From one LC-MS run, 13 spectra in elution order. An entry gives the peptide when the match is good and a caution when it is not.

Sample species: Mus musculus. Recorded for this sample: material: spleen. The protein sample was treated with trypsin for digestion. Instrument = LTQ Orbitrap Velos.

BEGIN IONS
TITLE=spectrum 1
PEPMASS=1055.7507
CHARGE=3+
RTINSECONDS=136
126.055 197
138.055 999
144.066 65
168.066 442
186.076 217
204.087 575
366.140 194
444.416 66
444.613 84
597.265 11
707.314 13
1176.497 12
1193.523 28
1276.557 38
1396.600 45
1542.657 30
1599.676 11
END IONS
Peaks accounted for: no ion series assigned
First choice: not identified

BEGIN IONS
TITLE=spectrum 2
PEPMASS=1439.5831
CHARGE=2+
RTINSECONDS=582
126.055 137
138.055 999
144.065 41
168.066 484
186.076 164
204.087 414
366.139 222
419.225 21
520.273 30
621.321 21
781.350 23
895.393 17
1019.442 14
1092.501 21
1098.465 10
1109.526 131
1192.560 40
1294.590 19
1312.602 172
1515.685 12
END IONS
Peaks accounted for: 419.225 is y4 | 520.273 is y5 +T | 621.321 is y6 +T | 781.350 is y7 +C[+57.0215] | 895.393 is y8 +N | 138.055 is ox HexNAc fragment | 144.065 is ox HexNAc fragment | 168.066 is ox HexNAc-2H2O | 186.076 is ox HexNAc-H2O | 204.087 is ox HexNAc | 366.139 is ox HexHexNAc | 1109.526 is Y0 | 1312.602 is Y1 | 1515.685 is Y2
First choice: TINC[+57.0215]TTGSQK, glycosylated (about 1769 Da of glycan, composition uncertain)
How sure: 90%
Alternatives: none

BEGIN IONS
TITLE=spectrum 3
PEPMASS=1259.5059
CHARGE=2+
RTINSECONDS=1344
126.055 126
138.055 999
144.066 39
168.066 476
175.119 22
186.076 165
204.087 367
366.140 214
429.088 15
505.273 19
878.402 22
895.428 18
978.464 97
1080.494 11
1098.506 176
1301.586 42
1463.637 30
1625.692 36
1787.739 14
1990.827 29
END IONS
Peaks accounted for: 175.119 is y1 +R | 505.273 is y4 +TTQ | 138.055 is ox HexNAc fragment | 144.066 is ox HexNAc fragment | 168.066 is ox HexNAc-2H2O | 186.076 is ox HexNAc-H2O | 204.087 is ox HexNAc | 366.140 is ox HexHexNAc | 895.428 is Y0 | 1098.506 is Y1 | 1301.586 is Y2 | 1463.637 is Y3 | 1625.692 is Y4 | 1787.739 is Y5
First choice: FN[+1622.5816]ETTQR
How sure: 90%
Alternatives: none
Bond coverage: 2 of 6
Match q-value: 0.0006

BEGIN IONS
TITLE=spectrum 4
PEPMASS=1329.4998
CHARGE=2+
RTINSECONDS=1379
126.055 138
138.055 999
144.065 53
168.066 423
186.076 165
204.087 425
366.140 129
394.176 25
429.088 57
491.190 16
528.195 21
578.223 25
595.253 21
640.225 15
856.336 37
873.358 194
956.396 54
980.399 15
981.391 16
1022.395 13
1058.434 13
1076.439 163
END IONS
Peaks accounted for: 394.176 is y3 +C[+57.0215]SK | 595.253 is y5 +SN | 640.225 is b5 | 491.190 is y4-NH3 | 578.223 is y5-NH3 | 138.055 is ox HexNAc fragment | 144.065 is ox HexNAc fragment | 168.066 is ox HexNAc-2H2O | 186.076 is ox HexNAc-H2O | 204.087 is ox HexNAc | 366.140 is ox HexHexNAc | 528.195 is ox Hex2HexNAc | 873.358 is Y0 | 1076.439 is Y1
First choice: MFSN[+1784.6344]C[+57.0215]SK
How sure: 90%
Alternatives: none
Bond coverage: 3 of 6
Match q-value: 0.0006

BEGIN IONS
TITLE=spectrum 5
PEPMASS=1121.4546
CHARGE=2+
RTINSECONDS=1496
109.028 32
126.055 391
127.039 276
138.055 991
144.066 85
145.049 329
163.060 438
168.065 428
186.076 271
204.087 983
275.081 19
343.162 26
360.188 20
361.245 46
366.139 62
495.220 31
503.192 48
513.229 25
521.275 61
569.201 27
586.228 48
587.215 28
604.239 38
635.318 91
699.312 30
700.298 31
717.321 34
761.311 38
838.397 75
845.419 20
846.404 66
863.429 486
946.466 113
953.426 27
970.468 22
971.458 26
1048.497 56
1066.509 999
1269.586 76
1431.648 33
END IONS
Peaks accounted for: 361.245 is y3 +TLK | 521.275 is y4 +C[+57.0215] | 635.318 is y5 +N | 343.162 is b3 +IDN | 503.192 is b4 +C[+57.0215] | 604.239 is b5 +T | 717.321 is b6 +L | 586.228 is b5-H2O | 587.215 is b5-NH3 | 699.312 is b6-H2O | 700.298 is b6-NH3 | 138.055 is ox HexNAc fragment | 144.066 is ox HexNAc fragment | 168.065 is ox HexNAc-2H2O | 186.076 is ox HexNAc-H2O | 204.087 is ox HexNAc | 366.139 is ox HexHexNAc | 863.429 is Y0 | 1066.509 is Y1 | 1269.586 is Y2 | 1431.648 is Y3 | 275.081 is internal-NC[+57.0215]
First choice: IDN[+1378.4757]C[+57.0215]TLK
How sure: 90%
Alternatives: none
Bond coverage: 5 of 6
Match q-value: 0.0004

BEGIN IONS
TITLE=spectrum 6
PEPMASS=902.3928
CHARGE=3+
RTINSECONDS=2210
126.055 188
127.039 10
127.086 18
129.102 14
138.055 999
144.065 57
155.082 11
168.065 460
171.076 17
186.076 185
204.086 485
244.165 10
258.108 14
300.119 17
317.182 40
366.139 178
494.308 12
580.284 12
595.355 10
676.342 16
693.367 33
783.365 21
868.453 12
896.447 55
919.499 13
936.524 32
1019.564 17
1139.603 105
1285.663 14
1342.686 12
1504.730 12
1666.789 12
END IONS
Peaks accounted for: 244.165 is y2 +PK | 494.308 is y4 +HL | 595.355 is y5 +T | 580.284 is b5 | 693.367 is b6 +L | 129.102 is y1-H2O | 676.342 is b6-NH3 | 138.055 is ox HexNAc fragment | 144.065 is ox HexNAc fragment | 168.065 is ox HexNAc-2H2O | 186.076 is ox HexNAc-H2O | 204.086 is ox HexNAc | 366.139 is ox HexHexNAc | 936.524 is Y0 | 1139.603 is Y1 | 1285.663 is Y1+Fuc | 1342.686 is Y2 | 1504.730 is Y3 | 1666.789 is Y4
First choice: NN[+1768.6395]LTHLPK
How sure: 90%
Alternatives: none
Bond coverage: 4 of 7
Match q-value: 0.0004

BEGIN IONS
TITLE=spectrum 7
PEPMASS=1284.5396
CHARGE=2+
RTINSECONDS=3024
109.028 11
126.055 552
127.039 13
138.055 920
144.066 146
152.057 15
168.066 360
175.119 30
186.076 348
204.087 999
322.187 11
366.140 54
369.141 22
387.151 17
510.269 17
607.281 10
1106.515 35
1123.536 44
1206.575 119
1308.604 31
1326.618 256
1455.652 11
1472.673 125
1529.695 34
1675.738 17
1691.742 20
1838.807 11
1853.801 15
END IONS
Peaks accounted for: 175.119 is y1 +R | 322.187 is y2 +F | 510.269 is y4 +ST | 387.151 is b3 +EEQ | 607.281 is y5-NH3 | 369.141 is b3-H2O | 138.055 is ox HexNAc fragment | 144.066 is ox HexNAc fragment | 168.066 is ox HexNAc-2H2O | 186.076 is ox HexNAc-H2O | 204.087 is ox HexNAc | 366.140 is ox HexHexNAc | 1123.536 is Y0 | 1326.618 is Y1 | 1472.673 is Y1+Fuc | 1529.695 is Y2 | 1675.738 is Y2+Fuc | 1691.742 is Y3 | 1853.801 is Y4
First choice: EEQIN[+1444.5339]STFR
How sure: 90%
Alternatives: none
Bond coverage: 4 of 8
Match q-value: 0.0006

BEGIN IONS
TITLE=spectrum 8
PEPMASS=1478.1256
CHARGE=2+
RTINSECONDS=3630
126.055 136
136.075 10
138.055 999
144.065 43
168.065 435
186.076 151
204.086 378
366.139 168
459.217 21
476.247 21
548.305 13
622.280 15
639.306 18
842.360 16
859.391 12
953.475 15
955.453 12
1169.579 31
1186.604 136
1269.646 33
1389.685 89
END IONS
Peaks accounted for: 476.247 is y4 | 639.306 is y5 +Y | 859.391 is y7 +GY | 548.305 is b5 | 953.475 is b8 +YNQ | 459.217 is y4-NH3 | 622.280 is y5-NH3 | 842.360 is y7-NH3 | 955.453 is y8-NH3 | 138.055 is ox HexNAc fragment | 144.065 is ox HexNAc fragment | 168.065 is ox HexNAc-2H2O | 186.076 is ox HexNAc-H2O | 204.086 is ox HexNAc | 366.139 is ox HexHexNAc | 1186.604 is Y0 | 1389.685 is Y1 | 136.075 is imm. Y
First choice: TLLGYYNQSK carrying about 1769 Da of N-glycan of unsettled composition
How sure: 90%
Alternatives: none

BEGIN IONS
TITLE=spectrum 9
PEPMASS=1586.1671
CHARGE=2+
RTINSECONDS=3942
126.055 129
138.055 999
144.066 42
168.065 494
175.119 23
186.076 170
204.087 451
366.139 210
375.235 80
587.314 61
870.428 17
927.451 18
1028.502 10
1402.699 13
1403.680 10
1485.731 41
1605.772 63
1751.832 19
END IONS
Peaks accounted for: 175.119 is y1 +R | 375.235 is y3 +SL | 587.314 is y5 +PD | 870.428 is y8 +PGE | 927.451 is y9 +G | 1028.502 is y10 +T | 138.055 is ox HexNAc fragment | 144.066 is ox HexNAc fragment | 168.065 is ox HexNAc-2H2O | 186.076 is ox HexNAc-H2O | 204.087 is ox HexNAc | 366.139 is ox HexHexNAc | 1402.699 is Y0 | 1605.772 is Y1 | 1751.832 is Y1+Fuc
First choice: LN[+1768.6395]FTGPGEPDSLR
How sure: 90%
Alternatives: none
Bond coverage: 6 of 12
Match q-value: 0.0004

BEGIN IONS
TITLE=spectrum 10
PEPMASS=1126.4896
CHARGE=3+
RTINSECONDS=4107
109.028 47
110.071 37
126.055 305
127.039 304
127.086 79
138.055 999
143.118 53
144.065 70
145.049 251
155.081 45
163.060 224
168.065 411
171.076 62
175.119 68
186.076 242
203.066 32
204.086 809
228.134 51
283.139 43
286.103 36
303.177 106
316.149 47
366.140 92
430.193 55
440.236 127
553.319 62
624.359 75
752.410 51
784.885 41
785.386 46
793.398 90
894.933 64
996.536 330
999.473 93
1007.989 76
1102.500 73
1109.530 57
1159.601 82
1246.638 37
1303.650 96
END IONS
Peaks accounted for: 175.119 is y1 +R | 303.177 is y2 +Q | 440.236 is y3 +H | 553.319 is y4 +L | 624.359 is y5 +A | 752.410 is y6 +Q | 996.536 is y8 +PF | 1159.601 is y9 +Y | 1246.638 is y10 +S | 1303.650 is y11 +G | 793.398 is y14^2+ +PAN | 203.066 is b2 +SD | 316.149 is b3 +L | 430.193 is b4 +N | 784.885 is y14-NH3^2+ | 138.055 is ox HexNAc fragment | 144.065 is ox HexNAc fragment | 168.065 is ox HexNAc-2H2O | 186.076 is ox HexNAc-H2O | 204.086 is ox HexNAc | 366.140 is ox HexHexNAc | 1007.989 is Y0^2+ | 1109.530 is Y1^2+ | 228.134 is internal-LN | 283.139 is internal-NPA | 110.071 is imm. H | 785.386 is y14-NH3^2+ isotope
First choice: SDLNPANGSYPFQALHQR with an N-glycan of about 1362 Da, composition not settled
How sure: 90%
Alternatives: none

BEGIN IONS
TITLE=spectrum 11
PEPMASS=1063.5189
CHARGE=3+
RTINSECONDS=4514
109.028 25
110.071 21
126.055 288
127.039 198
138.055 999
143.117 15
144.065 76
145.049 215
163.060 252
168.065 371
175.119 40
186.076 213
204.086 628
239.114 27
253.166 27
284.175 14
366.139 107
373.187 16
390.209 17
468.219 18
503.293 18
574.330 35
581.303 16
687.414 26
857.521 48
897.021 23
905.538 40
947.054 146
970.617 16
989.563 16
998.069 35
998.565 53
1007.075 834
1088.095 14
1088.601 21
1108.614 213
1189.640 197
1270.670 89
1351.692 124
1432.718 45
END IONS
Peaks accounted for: 175.119 is y1 +R | 390.209 is y3 +NT | 503.293 is y4 +I | 574.330 is y5 +A | 687.414 is y6 +L | 857.521 is y8 +GL | 253.166 is b2-NH3 | 138.055 is ox HexNAc fragment | 144.065 is ox HexNAc fragment | 168.065 is ox HexNAc-2H2O | 186.076 is ox HexNAc-H2O | 204.086 is ox HexNAc | 366.139 is ox HexHexNAc | 905.538 is Y0^2+ | 1007.075 is Y1^2+ | 1108.614 is Y2^2+ | 1189.640 is Y3^2+ | 1270.670 is Y4^2+ | 1351.692 is Y5^2+
First choice: LRN[+1378.4757]LTNQLGLLAINTR
How sure: 90%
Alternatives: none
Bond coverage: 6 of 15
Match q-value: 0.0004

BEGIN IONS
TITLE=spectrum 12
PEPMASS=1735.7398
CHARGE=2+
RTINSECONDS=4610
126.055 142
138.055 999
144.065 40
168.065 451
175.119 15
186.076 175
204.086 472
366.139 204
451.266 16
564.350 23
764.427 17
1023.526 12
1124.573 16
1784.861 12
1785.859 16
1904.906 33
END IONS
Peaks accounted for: no ion series assigned
First choice: no confident match

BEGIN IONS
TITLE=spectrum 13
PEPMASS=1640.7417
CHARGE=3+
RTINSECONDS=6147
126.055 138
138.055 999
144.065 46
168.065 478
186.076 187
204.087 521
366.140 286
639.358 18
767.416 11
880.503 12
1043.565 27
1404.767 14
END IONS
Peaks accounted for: no ion series assigned
First choice: no confident match